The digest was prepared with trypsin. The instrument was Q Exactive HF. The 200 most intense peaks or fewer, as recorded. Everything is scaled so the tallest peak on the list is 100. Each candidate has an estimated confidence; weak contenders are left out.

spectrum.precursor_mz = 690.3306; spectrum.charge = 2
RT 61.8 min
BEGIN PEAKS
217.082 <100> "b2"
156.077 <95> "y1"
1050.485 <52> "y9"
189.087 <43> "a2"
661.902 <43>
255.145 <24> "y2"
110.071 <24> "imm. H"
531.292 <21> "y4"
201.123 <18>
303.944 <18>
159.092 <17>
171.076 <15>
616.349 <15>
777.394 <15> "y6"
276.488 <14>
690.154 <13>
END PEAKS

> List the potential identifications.
TDIGDTM[Oxidation]VYLVH
Estimated confidence: very strong

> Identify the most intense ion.
That peak, m/z 217.082, is b2: the first 2 residues (TD), charge 1+.

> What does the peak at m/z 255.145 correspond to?
m/z 255.145 is due to y2, that is, the last 2 residues (VH), charge 1+.

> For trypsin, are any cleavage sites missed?
The peptide contains none.